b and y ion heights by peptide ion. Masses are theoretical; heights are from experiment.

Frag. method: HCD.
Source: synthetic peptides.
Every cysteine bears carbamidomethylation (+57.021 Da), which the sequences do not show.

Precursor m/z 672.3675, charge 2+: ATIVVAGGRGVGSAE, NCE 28
148.060 -- 0.079 = y1
173.092 -- 0.061 = b2
219.098 -- 0.143 = y2
286.176 -- 0.236 = b3
306.130 -- 0.021 = y3
363.151 -- 0.083 = y4
385.245 -- 0.531 = b4
430.715 -- 0.007 = y10++
441.761 -- 0.004 = b10++
462.219 -- 0.010 = y5
480.249 -- 0.022 = y11++
484.313 -- 0.165 = b5
491.296 -- 0.007 = b11++
519.241 -- 0.031 = y6
519.806 -- 0.010 = b12++
529.783 -- 0.022 = y12++
555.350 -- 0.054 = b6
563.322 -- 0.005 = b13++
586.325 -- 0.011 = y13++
612.372 -- 0.016 = b7
675.342 -- 0.020 = y7
732.363 -- 0.159 = y8
789.385 -- 0.811 = y9
825.494 -- 0.056 = b9
860.422 -- 1.000 = y10
882.516 -- 0.022 = b10
959.490 -- 0.788 = y11
981.584 -- 0.197 = b11
1038.605 -- 0.052 = b12
1058.559 -- 0.282 = y12
1125.637 -- 0.057 = b13
1171.643 -- 0.030 = y13
1196.675 -- 0.020 = b14

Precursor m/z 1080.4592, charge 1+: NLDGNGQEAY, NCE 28
182.081 -- 0.115 = y1
228.134 -- 0.594 = b2
343.161 -- 0.280 = b3
382.161 -- 0.225 = y3
400.183 -- 0.300 = b4
510.219 -- 0.178 = y4
514.226 -- 0.490 = b5
567.241 -- 0.157 = y5
571.247 -- 0.702 = b6
681.284 -- 0.553 = y6
699.306 -- 0.832 = b7
738.305 -- 0.327 = y7
828.348 -- 1.000 = b8
853.332 -- 0.202 = y8
899.385 -- 0.712 = b9

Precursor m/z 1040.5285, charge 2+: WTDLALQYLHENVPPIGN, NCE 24
288.134 -- 0.008 = b2
400.219 -- 0.053 = y4
403.161 -- 0.017 = b3
497.272 -- 1.000 = y5
516.245 -- 0.010 = b4
587.282 -- 0.017 = b5
596.340 -- 0.011 = y6
700.366 -- 0.014 = b6
742.862 -- 0.016 = b12++
792.396 -- 0.022 = b13++
828.425 -- 0.012 = b7
839.426 -- 0.006 = y8
839.452 -- 0.006 = y15++
840.923 -- 0.025 = b14++
889.449 -- 0.028 = b15++
896.965 -- 0.006 = y16++
945.991 -- 0.049 = b16++
974.502 -- 0.019 = b17++
976.485 -- 0.019 = y9
991.488 -- 0.011 = b8
1089.569 -- 0.014 = y10
1104.572 -- 0.015 = b9
1241.631 -- 0.014 = b10
1252.632 -- 0.017 = y11
1370.674 -- 0.010 = b11
1380.691 -- 0.016 = y12
1484.717 -- 0.052 = b12
1493.775 -- 0.013 = y13
1564.812 -- 0.008 = y14
1583.785 -- 0.547 = b13
1680.838 -- 0.014 = b14

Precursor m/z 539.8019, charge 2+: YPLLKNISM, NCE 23
150.058 -- 0.212 = y1
237.090 -- 0.292 = y2
261.123 -- 0.234 = b2
350.174 -- 0.013 = y3
374.207 -- 0.120 = b3
409.744 -- 0.049 = y7++
421.760 -- 0.022 = b7++
458.270 -- 1.000 = y8++
464.217 -- 0.012 = y4
465.276 -- 0.241 = b8++
487.292 -- 0.080 = b4
592.312 -- 0.172 = y5
615.386 -- 0.027 = b5
705.396 -- 0.222 = y6
729.429 -- 0.026 = b6
818.480 -- 0.393 = y7
842.513 -- 0.260 = b7
915.533 -- 0.130 = y8
929.545 -- 0.164 = b8

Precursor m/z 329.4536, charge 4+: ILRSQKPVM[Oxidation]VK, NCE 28
147.113 -- 0.148 = y1
246.181 -- 0.078 = y2
295.173 -- 0.505 = y5++
359.220 -- 0.024 = y6++
363.546 -- 0.054 = y9+++
390.234 -- 0.043 = b10+++
393.217 -- 0.225 = y3
401.241 -- 0.555 = y10+++
492.285 -- 0.209 = y4
544.816 -- 0.021 = y9++
589.338 -- 1.000 = y5
717.433 -- 0.017 = y6
726.462 -- 0.011 = b6

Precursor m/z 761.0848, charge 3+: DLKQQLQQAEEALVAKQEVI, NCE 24
132.102 -- 0.285 = y1
231.170 -- 0.315 = y2
427.740 -- 0.047 = b7++
485.272 -- 0.074 = b4
488.271 -- 0.065 = y4
491.769 -- 0.073 = b8++
527.288 -- 0.094 = b9++
591.809 -- 0.136 = b10++
613.330 -- 0.056 = b5
616.366 -- 0.217 = y5
656.331 -- 0.219 = b11++
687.404 -- 0.435 = y6
691.849 -- 0.459 = b12++
726.414 -- 0.138 = b6
748.391 -- 0.295 = b13++
786.472 -- 0.407 = y7
797.925 -- 0.196 = b14++
833.444 -- 0.092 = b15++
854.473 -- 0.075 = b7
899.556 -- 0.202 = y8
961.521 -- 0.210 = b17++
1026.042 -- 1.000 = b18++
1075.576 -- 0.282 = b19++
1382.691 -- 0.047 = b12

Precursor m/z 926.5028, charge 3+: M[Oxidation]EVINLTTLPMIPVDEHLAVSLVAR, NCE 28
175.119 -- 0.089 = y1
246.156 -- 0.045 = y2
277.085 -- 0.462 = b2
376.154 -- 1.000 = b3
489.238 -- 0.212 = b4
545.341 -- 0.066 = y5
603.281 -- 0.139 = b5
605.333 -- 0.052 = y11++
703.394 -- 0.598 = y13++
715.446 -- 0.104 = y7
716.365 -- 0.225 = b6
817.412 -- 0.050 = b7
825.456 -- 0.044 = y15++
873.982 -- 0.796 = y16++
918.460 -- 0.141 = b8
930.524 -- 0.193 = y17++
981.048 -- 0.103 = y18++
1031.544 -- 0.264 = b9
1031.572 -- 0.264 = y19++
1067.550 -- 0.089 = b19++
1088.114 -- 0.063 = y20++
1094.632 -- 0.069 = y10
1259.637 -- 0.082 = b11
1405.780 -- 0.598 = y13
1746.957 -- 0.124 = y16

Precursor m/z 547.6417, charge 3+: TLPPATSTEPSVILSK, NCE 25
147.113 -- 0.098 = y1
215.139 -- 0.850 = b2
234.145 -- 0.112 = y2
347.229 -- 0.063 = y3
372.237 -- 0.985 = y7++
460.313 -- 0.107 = y4
559.381 -- 0.075 = y5
646.413 -- 0.125 = y6
713.893 -- 0.858 = y14++
743.466 -- 1.000 = y7
872.509 -- 0.062 = y8

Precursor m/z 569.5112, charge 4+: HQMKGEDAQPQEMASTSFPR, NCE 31
175.119 -- 0.114 = y1
266.125 -- 0.128 = b2
272.172 -- 0.154 = y2
304.164 -- 0.032 = y5++
356.166 -- 0.085 = b6++
397.165 -- 0.040 = b3
413.679 -- 0.023 = b7++
417.524 -- 0.045 = b11+++
419.240 -- 0.190 = y3
449.198 -- 0.090 = b8++
460.538 -- 0.158 = b12+++
504.219 -- 0.124 = b13+++
506.272 -- 0.562 = y4
513.227 -- 0.806 = b9++
525.260 -- 0.029 = b4
561.753 -- 0.212 = b10++
607.320 -- 0.410 = y5
625.783 -- 0.398 = b11++
625.795 -- 0.398 = y11++
690.304 -- 1.000 = b12++
694.352 -- 0.892 = y6
755.824 -- 0.131 = b13++
765.389 -- 0.789 = y7
791.343 -- 0.043 = b14++
826.351 -- 0.039 = b7
896.429 -- 0.248 = y8
1025.447 -- 0.571 = b9
1025.472 -- 0.571 = y9

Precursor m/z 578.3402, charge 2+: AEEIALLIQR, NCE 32
175.119 -- 0.267 = y1
201.087 -- 0.454 = b2
330.130 -- 0.528 = b3
416.262 -- 0.259 = y3
443.214 -- 0.111 = b4
529.346 -- 0.509 = y4
642.430 -- 0.607 = y5
713.467 -- 1.000 = y6
826.551 -- 0.447 = y7
955.594 -- 0.255 = y8

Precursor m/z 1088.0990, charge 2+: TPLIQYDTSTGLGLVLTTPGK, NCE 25
301.187 -- 1.000 = y3
312.192 -- 0.520 = b3
402.235 -- 0.164 = y4
425.276 -- 0.390 = b4
503.282 -- 0.149 = y5
553.334 -- 0.371 = b5
616.366 -- 0.418 = y6
716.398 -- 0.155 = b6
831.425 -- 0.115 = b7
885.540 -- 0.115 = y9
1243.726 -- 0.129 = y13
1344.773 -- 0.132 = y14
1459.800 -- 0.329 = y15
1460.763 -- 0.171 = b14
1622.864 -- 0.199 = y16
1750.922 -- 0.398 = y17

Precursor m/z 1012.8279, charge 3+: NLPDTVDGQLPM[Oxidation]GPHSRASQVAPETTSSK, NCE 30
147.113 -- 0.105 = y1
228.134 -- 0.303 = b2
234.145 -- 0.193 = y2
321.177 -- 0.210 = y3
325.187 -- 0.153 = b3
422.225 -- 0.164 = y4
523.272 -- 0.277 = y5
724.871 -- 0.110 = y14++
749.368 -- 1.000 = y7
820.405 -- 0.376 = y8
841.926 -- 0.136 = y16++
870.437 -- 0.170 = y17++
916.441 -- 0.210 = b17++
951.960 -- 0.102 = b18++
992.481 -- 0.689 = y19++
995.476 -- 0.228 = b19++
1049.023 -- 0.137 = y20++
1134.564 -- 0.152 = y11
1141.563 -- 0.219 = y22++
1199.077 -- 0.160 = y23++
1405.175 -- 0.104 = y27++

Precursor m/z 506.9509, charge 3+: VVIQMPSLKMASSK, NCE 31
147.113 -- 0.118 = y1
199.144 -- 0.600 = b2
234.145 -- 0.070 = y2
312.228 -- 0.036 = b3
321.177 -- 0.033 = y3
326.178 -- 0.013 = y6++
382.720 -- 0.021 = y7++
426.236 -- 0.025 = y8++
474.763 -- 0.448 = y9++
523.254 -- 0.100 = y5
540.283 -- 0.554 = y10++
604.312 -- 0.256 = y11++
651.349 -- 0.094 = y6
660.854 -- 0.764 = y12++
710.389 -- 0.187 = y13++
764.433 -- 0.050 = y7
851.466 -- 0.085 = y8
948.518 -- 1.000 = y9
1079.559 -- 0.384 = y10
1207.617 -- 0.025 = y11